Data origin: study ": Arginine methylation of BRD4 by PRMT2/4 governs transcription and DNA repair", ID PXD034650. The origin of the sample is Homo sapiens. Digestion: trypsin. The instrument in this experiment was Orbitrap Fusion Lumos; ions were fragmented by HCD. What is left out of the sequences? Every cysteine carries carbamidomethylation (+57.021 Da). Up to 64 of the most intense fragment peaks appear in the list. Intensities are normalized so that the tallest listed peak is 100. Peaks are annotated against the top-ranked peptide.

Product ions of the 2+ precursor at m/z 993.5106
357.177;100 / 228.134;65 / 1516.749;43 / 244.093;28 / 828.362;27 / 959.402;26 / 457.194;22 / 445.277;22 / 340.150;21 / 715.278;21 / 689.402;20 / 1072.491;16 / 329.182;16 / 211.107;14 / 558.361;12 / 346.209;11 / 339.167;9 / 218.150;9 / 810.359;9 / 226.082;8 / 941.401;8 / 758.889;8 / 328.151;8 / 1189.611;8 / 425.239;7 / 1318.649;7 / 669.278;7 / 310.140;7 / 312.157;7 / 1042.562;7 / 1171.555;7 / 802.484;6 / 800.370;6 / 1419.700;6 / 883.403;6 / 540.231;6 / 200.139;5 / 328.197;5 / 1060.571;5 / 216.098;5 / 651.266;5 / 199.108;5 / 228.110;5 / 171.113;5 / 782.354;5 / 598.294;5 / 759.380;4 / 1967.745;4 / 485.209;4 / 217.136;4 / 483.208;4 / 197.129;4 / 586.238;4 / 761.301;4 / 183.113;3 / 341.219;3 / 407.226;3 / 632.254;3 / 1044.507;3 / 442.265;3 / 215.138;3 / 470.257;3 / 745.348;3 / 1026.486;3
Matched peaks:
218.150	y2
346.209	y3
445.277	y4
558.361	y5
689.402	y6
802.484	y7
1060.571	y9
1189.611	y10
1318.649	y11
1419.700	y12
1516.749	y13
758.889	y13(2+)
228.134	b2
357.177	b3
470.257	b4
328.197	y3-H2O
1042.562	y9-H2O
211.107	b2-NH3
339.167	b3-H2O
340.150	b3-NH3
200.139	a2
329.182	a3
442.265	a4
171.113	int(PT-CO)
199.108	int(PT)
216.098	int(NE-CO)
226.082	int(NE-H2O)
244.093	int(NE)
310.140	int(PTE-H2O)
328.151	int(PTE)
341.219	int(IVQ)
457.194	int(PTEE)
586.238	int(PTEET(fo))
715.278	int(PTEET(fo)E)
Best match: INELPTEET(fo)EIMIVQAK
ID confidence: 90%
Competing matches: nothing close
Calculated mass: 1985.0027 Da; Precursor error: +2.0 ppm; Intensity explained: 72%; Bonds covered: 13 of 16; From protein: Bromodomain-containing protein 4 (BRD4, O60885); Organism: Homo sapiens; Stretches of unproven order: I1-N2, T9-E10, A16-K17